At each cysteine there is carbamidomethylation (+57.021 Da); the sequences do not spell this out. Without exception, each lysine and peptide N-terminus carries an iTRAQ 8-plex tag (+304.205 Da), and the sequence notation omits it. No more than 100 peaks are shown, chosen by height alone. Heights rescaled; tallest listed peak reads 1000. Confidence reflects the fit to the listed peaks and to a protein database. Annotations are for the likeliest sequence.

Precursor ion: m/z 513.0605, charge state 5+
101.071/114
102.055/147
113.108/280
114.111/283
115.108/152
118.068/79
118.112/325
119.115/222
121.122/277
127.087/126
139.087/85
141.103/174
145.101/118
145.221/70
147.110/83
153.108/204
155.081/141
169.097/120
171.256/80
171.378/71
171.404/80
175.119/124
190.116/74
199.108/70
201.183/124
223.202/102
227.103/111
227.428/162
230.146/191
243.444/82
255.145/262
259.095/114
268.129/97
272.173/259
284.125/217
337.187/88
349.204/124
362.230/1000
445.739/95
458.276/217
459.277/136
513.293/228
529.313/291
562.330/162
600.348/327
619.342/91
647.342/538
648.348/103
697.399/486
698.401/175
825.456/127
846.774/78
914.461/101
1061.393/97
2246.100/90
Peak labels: y1 (175.119), y2 (272.173), y4 (458.276), y5 (529.313), y6 (600.348), y7 (697.399), y7 2+ (349.204), y9 (825.456), b1 (362.230), b7 (914.461), y2-NH3 (255.145), internal-GP-CO (127.087), internal-AP-CO (141.103), internal-GP (155.081), internal-AP (169.097), internal-PE-CO (199.108), internal-PE (227.103), internal-GPE (284.125), imm Q (101.071), imm E (102.055), tag reporter (113.108), tag reporter (114.111), tag reporter (115.108), tag reporter (118.112), tag reporter (119.115), tag reporter (121.122), y4 isotope (459.277), y7 isotope (698.401)
Shortlist:
1) GPM(ox)GPPGPQGEQGPEGAPAASVPR - 80%
2) GPMGPP(ox)GPQGEQGPEGAPAASVPR - 10%
Positional isomers that this scan does not fully resolve.
Neutral mass: 2560.266 Da

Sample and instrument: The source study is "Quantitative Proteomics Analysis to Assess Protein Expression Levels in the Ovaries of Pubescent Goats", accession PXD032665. Material from Capra hircus was analysed. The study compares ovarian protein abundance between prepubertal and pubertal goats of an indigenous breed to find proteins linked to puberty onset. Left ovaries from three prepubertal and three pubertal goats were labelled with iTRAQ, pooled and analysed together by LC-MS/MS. Sample conditions: strain: Anhui white goat; material: ovary; itraq mix: prepubertal and pubertal ovaries. Digest: trypsin. The data come from Q Exactive HF.